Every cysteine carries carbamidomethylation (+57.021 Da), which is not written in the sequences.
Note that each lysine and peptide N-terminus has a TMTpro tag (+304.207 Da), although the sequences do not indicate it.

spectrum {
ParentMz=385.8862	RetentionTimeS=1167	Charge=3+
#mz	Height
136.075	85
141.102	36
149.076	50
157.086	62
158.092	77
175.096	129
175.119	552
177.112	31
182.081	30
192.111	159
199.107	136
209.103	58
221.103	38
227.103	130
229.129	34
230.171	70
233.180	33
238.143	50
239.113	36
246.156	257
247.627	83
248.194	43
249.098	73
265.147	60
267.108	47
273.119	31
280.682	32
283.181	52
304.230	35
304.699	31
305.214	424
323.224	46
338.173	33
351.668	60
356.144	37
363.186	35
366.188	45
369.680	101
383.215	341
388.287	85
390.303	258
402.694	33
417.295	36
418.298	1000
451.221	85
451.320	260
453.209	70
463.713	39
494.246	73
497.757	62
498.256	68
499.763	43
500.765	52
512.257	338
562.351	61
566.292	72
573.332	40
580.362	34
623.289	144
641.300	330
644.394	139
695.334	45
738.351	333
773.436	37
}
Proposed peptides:
#1 LPEEHAR	almost certain, 99%
Modified residues: only the fixed ones
Molecular formula: C44[13C]7H83N13[15N]2O15
Monoisotopic mass: 1154.6369 Da
Matched intensity: 71%
Cleavages seen: 6 of 6
Observed mass: 1154.637 Da
Residues whose order the peaks leave open: none
Peak identities:
| m/z | ion |
|---|---|
| 175.119 | y1 |
| 246.156 | y2 |
| 383.215 | y3 |
| 192.111 | y3^2 |
| 512.257 | y4 |
| 641.300 | y5 |
| 738.351 | y6 |
| 369.680 | y6^2 |
| 418.298 | b1 |
| 644.394 | b3 |
| 773.436 | b4 |
| 158.092 | y1-NH3 |
| 229.129 | y2-NH3 |
| 366.188 | y3-NH3 |
| 494.246 | y4-H2O |
| 247.627 | y4-H2O^2 |
| 623.289 | y5-H2O |
| 390.303 | a1 |
| 199.107 | int(PE-CO) |
| 209.103 | int(HA) |
| 227.103 | int(PE) |
| 239.113 | int(EH-CO) |
| 249.098 | int(EH-H2O) |
| 267.108 | int(EH) |
| 356.144 | int(PEE) |
| 305.214 | intact tag |

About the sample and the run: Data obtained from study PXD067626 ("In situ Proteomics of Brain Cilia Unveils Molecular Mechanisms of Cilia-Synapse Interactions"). The sample analysed here came from Mus musculus. Experimental condition: extract: streptavidin-enriched biotinylated proteins; fraction: fraction 2. Protein cleavage by trypsin. Peptides were fragmented with HCD.